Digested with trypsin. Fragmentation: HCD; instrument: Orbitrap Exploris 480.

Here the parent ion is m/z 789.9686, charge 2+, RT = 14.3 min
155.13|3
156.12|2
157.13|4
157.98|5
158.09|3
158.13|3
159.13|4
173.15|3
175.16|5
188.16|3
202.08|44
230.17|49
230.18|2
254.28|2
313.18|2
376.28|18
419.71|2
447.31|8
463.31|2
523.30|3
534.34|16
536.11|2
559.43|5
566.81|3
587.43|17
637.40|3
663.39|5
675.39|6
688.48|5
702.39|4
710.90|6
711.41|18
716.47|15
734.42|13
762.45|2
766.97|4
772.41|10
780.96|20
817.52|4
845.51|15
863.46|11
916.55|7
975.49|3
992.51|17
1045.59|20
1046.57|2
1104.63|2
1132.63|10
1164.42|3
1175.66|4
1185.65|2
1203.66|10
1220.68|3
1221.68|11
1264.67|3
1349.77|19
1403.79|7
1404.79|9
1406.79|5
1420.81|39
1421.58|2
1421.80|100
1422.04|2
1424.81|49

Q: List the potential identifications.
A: (+229.16)-K(+229.16)EEAESAK(+229.16) (0.99)

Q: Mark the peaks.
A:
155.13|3 ?
156.12|2 ?
157.13|4 ?
157.98|5 ?
158.09|3 ?
158.13|3 ?
159.13|4 ?
173.15|3 ?
175.16|5 ?
188.16|3 ?
202.08|44 ?
230.17|49 whole tag
230.18|2 ?
254.28|2 ?
313.18|2 ?
376.28|18 y1+
419.71|2 ?
447.31|8 y2+
463.31|2 ?
523.30|3 b5++
534.34|16 y3+
536.11|2 ?
559.43|5 a1+
566.81|3 b6++
587.43|17 b1+
637.40|3 ?
663.39|5 y4+
675.39|6 ?
688.48|5 a2+
702.39|4 ?
710.90|6 ?
711.41|18 ?
716.47|15 b2+
734.42|13 y5+
762.45|2 ?
766.97|4 ?
772.41|10 ?
780.96|20 precursor-H2O++
817.52|4 a3+
845.51|15 b3+
863.46|11 y6+
916.55|7 b4+
975.49|3 y7-NH3+
992.51|17 y7+
1045.59|20 b5+
1046.57|2 ?
1104.63|2 a6+
1132.63|10 b6+
1164.42|3 ?
1175.66|4 a7+
1185.65|2 b7-H2O+
1203.66|10 b7+
1220.68|3 ?
1221.68|11 ?
1264.67|3 ?
1349.77|19 ?
1403.79|7 ?
1404.79|9 ?
1406.79|5 ?
1420.81|39 ?
1421.58|2 ?
1421.80|100 ?
1422.04|2 ?
1424.81|49 ?